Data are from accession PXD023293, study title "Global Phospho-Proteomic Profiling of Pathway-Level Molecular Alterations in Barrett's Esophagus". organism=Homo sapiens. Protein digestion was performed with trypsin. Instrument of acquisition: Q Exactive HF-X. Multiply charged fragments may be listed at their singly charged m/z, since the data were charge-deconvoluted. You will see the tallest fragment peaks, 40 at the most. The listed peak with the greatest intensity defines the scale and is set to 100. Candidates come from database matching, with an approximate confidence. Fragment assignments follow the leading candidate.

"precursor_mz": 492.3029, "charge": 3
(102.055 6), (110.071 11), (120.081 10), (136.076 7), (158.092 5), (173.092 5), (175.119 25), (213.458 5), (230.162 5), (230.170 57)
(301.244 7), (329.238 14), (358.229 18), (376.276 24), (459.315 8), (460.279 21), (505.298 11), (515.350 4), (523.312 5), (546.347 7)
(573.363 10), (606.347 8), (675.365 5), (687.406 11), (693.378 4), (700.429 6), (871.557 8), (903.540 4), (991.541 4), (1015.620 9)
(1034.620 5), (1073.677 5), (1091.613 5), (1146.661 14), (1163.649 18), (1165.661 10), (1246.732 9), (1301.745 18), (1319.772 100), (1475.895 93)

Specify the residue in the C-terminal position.
R = arginine.

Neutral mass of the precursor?
1473.887 Da, obtained as 3 × (m/z − 1.00728).

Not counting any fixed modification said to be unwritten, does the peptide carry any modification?
Yes, the peptide bears a TMT 6/10/11-plex tag on the N-terminus and a TMT 6/10/11-plex tag on K8.

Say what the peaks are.
y1-NH3 at 158.092 | y1 at 175.119 | tag ion at 230.170 | a1 at 301.244 | b1 at 329.238 | b2 at 460.279 | y2-NH3 at 515.350 | b3 at 573.363 | b4 at 687.406 | y4-NH3 at 700.429 | y7 at 1015.620 | y8 at 1146.661

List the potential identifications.
#1 (+229.16)-VMLNAGQK(+229.16)R - 99%

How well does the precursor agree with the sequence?
m/z (calc) = 492.3025; error = +0.9 ppm.

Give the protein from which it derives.
Tensin-1 (TNS1, Q9HBL0), residues 1831 to 1839.

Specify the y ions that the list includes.
y1, y7 and y8.

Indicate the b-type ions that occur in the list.
b1, b2, b3 and b4.